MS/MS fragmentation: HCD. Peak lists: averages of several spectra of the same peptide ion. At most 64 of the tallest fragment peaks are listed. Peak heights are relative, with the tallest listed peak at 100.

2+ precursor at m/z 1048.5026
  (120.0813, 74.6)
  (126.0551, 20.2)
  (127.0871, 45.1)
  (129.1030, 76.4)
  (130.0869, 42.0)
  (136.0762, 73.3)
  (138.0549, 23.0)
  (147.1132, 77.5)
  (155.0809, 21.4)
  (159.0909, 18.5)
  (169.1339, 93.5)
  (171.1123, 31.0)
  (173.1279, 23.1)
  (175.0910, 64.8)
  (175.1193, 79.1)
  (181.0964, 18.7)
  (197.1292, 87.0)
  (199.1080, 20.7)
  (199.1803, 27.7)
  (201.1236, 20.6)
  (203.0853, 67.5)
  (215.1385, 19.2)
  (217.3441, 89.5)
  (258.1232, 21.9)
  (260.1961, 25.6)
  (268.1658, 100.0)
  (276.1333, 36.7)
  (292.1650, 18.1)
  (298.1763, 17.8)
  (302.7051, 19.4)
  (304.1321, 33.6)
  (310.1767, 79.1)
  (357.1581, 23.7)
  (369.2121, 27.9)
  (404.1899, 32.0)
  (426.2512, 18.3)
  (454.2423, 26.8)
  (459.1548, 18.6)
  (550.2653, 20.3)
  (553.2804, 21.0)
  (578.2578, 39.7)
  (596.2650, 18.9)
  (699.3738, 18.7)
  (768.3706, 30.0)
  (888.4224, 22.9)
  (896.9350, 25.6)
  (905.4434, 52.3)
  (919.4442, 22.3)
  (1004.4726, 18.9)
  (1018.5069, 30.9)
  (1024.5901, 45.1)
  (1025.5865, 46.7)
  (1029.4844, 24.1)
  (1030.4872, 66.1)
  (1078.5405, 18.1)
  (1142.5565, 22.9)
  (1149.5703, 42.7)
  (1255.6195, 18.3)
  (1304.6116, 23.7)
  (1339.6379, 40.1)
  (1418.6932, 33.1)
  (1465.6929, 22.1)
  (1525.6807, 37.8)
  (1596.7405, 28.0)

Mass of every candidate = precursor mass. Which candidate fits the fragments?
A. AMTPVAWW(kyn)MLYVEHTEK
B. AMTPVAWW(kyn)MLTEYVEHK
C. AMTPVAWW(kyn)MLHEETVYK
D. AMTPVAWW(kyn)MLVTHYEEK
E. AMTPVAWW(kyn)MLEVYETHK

C, peptide AMTPVAWW(kyn)MLHEETVYK.

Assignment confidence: secure, 98%
Assignments:
m/z 129.1030: y1-H2O
m/z 130.0869: y1-NH3
m/z 136.0762: immonium Y
m/z 147.1132: y1
m/z 159.0909: immonium W
m/z 175.0910: a2
m/z 203.0853: b2
m/z 268.1658: int PVA
m/z 276.1333: a3
m/z 292.1650: y2-H2O
m/z 298.1763: int TPV
m/z 304.1321: b3
m/z 310.1767: y2
m/z 369.2121: int TPVA
m/z 454.2423: int PVAW
m/z 553.2804: b6-H2O
m/z 768.3706: y6
m/z 888.4224: y7-NH3
m/z 896.9350: y14^2
m/z 905.4434: y7
m/z 1004.4726: y16-NH3^2
m/z 1018.5069: y8
m/z 1149.5703: y9
m/z 1339.6379: y10
m/z 1525.6807: y11
m/z 1596.7405: y12